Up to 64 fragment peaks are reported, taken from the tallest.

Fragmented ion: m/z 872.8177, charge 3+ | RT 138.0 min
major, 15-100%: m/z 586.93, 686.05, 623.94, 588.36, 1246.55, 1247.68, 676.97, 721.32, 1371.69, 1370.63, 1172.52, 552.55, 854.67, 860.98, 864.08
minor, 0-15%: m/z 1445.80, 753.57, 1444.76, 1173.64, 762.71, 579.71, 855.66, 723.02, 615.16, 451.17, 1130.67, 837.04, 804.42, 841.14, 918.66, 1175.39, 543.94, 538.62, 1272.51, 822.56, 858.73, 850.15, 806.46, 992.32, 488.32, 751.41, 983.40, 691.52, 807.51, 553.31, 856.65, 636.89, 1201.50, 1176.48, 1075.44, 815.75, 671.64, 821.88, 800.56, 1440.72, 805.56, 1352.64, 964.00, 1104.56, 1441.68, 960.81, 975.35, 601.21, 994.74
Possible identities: {"(tmtpro)-LTTLANGEAAPTPPPDSEVK(tmtpro)": 0.99}
Mods: a TMTpro tag on the N-terminus and a TMTpro tag on K20 | Chemical formula: C103[13C]14H192N24[15N]4O38 | Precursor mass error: +0.4 ppm | Source protein: ATP-dependent RNA helicase DDX18 (Ddx18, Q8K363) | Location: 90-109 | Species: Mus musculus | Neutral mass: 2615.431 Da | Residues the ladder does not order: L1-A5, N6-G7, P11-T12, P14-V19
Peaks accounted for: y8 2+ at 586.93, y10 2+ at 686.05, b10 2+ at 623.94, b9 2+ at 588.36, b10 at 1246.55, b10 iso1 at 1247.68, y10-H2O 2+ at 676.97, y11 2+ at 721.32, y10 at 1370.63, y8 at 1172.52, b12 iso1 at 1445.80, b12 at 1444.76, y8 iso1 at 1173.64, b12 2+ at 723.02, y1 at 451.17, b5 at 804.42, y7 at 1075.44, b5 iso1 at 805.56, y10-H2O at 1352.64, b8 at 1104.56, b7 at 975.35

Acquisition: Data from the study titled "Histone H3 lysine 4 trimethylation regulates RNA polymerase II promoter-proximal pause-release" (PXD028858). The sample was taken from Mus musculus. Peptides were generated by digestion with trypsin. The instrument in this experiment was Orbitrap Fusion Lumos; ions were fragmented by CID. The fragment scans are low resolution (about ±0.5 m/z).